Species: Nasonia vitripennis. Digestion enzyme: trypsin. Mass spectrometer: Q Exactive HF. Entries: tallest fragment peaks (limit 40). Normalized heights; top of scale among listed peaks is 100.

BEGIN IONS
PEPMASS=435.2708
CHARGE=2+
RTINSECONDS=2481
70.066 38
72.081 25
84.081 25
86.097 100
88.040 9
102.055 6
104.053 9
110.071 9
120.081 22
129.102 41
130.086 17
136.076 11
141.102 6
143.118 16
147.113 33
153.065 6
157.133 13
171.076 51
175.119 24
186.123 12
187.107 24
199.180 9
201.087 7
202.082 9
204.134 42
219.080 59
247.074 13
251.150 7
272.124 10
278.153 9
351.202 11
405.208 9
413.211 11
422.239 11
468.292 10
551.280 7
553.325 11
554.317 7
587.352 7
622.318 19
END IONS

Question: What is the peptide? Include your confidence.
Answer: RWPIIGK
ID confidence: firm, 98%

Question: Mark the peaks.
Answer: {"86.097": "imm(L/I)", "204.134": "y_2", "129.102": "y_1-18", "70.066": "imm(P)", "147.113": "y_1", "84.081": "imm(K-17)", "187.107": "y_2-17", "130.086": "y_1-17", "186.123": "y_2-18", "553.325": "b_4"}
Likely co-fragmented peptide: DMAEAFGK/2 at m/z 434.70, with b_2 247.074, y_3 351.202, y_4 422.239, y_5 551.280, y_6 622.318